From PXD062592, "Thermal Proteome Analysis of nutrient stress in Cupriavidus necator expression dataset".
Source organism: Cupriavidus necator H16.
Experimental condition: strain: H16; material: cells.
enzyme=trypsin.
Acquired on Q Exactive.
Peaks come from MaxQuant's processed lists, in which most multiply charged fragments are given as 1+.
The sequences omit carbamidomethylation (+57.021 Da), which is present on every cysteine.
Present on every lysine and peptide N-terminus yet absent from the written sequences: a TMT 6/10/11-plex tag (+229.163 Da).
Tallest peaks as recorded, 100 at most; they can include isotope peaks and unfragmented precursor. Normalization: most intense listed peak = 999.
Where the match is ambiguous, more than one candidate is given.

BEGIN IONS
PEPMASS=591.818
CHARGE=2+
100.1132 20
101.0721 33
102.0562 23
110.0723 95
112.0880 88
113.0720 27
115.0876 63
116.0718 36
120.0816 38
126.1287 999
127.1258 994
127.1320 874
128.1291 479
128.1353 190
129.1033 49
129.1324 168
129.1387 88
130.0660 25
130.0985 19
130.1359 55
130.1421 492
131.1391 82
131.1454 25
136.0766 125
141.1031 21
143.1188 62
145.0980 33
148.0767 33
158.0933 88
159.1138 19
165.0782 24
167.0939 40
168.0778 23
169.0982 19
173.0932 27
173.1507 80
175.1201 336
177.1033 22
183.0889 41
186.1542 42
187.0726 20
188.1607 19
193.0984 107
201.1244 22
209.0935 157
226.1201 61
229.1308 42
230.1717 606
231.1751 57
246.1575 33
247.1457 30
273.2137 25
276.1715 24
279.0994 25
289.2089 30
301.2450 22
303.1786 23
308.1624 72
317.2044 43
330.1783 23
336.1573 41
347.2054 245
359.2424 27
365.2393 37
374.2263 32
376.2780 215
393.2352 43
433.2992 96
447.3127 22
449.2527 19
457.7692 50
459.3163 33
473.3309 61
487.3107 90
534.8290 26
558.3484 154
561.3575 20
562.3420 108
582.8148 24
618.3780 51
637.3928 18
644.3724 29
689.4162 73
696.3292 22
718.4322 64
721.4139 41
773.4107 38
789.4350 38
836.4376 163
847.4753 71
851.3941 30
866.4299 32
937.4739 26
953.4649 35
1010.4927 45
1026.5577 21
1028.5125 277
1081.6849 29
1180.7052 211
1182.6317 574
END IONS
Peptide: SGLAYDTAR
Match probability: 0.99
Mods: only the fixed ones; Calculated mass: 1181.6243 Da; Bonds covered: 8 of 8; Precursor neutral mass: 1181.621 Da; Order taken from the database: none
Marked peaks: {"126.1287": "reporter", "127.1258": "reporter", "127.1320": "reporter", "230.1717": "tag ion", "1182.6317": "precursor", "130.1421": "reporter", "128.1291": "reporter", "175.1201": "y1", "347.2054": "y3", "128.1353": "reporter", "129.1324": "reporter", "836.4376": "b6", "558.3484": "b4", "136.0766": "imm. Y", "487.3107": "b3", "129.1387": "reporter", "158.0933": "y1-17", "112.0880": "imm. R-17", "131.1391": "reporter", "231.1751": "tag ion M+1", "130.1359": "reporter", "317.2044": "b1", "229.1308": "y2-17", "721.4139": "b5", "246.1575": "y2", "459.3163": "a3", "374.2263": "b2", "289.2089": "a1", "131.1454": "reporter", "582.8148": "precursor-18^2+", "330.1783": "y3-17", "696.3292": "y6"}